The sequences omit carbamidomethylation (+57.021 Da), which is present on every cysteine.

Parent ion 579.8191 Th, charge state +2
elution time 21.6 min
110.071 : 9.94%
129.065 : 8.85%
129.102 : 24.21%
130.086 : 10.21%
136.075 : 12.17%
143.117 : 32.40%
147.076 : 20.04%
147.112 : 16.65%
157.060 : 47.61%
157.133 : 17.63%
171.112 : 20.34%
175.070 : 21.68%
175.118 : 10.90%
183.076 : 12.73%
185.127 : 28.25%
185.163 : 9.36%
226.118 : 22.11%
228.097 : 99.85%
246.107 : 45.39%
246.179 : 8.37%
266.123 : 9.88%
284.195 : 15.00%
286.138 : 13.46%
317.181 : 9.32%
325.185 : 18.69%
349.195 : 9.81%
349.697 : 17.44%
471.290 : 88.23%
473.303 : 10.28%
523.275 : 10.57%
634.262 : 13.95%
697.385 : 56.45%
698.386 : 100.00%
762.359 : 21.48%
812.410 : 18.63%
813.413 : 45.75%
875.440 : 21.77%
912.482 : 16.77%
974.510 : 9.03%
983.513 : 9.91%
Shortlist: {"LAVLKEENDK": 0.99}
Mass error: -4.8 ppm
Matched intensity: 19%
Bonds covered: 6 of 9
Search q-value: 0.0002
Protein match: Tyrosine-protein kinase BAZ1B (BAZ1B, Q9UIG0)
Residues the ladder does not order: E6-D9
Labelled peaks: 129.102 -> y1-H2O; 130.086 -> y1-NH3; 147.112 -> y1; 157.133 -> a2; 185.127 -> b2; 284.195 -> b3; 523.275 -> y9++; 634.262 -> y5; 762.359 -> y6; 875.440 -> y7; 974.510 -> y8
Probably co-isolated: SSAVDPEPQVK/2 at m/z 578.79, with 175.070 -> b2; 246.107 -> b3; 246.179 -> y2; 471.290 -> y4; 697.385 -> y6; 812.410 -> y7

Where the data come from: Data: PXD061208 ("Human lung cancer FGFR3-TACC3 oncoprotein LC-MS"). Taxon: Homo sapiens. Recorded for this sample: strain: A549; material: cell lysate immunoprecipitate; genotype: FGFR3 overexpression; extract: anti-FLAG immunoprecipitation. Proteolysis: trypsin. Which instrument and fragmentation? Orbitrap Exploris 480 and HCD.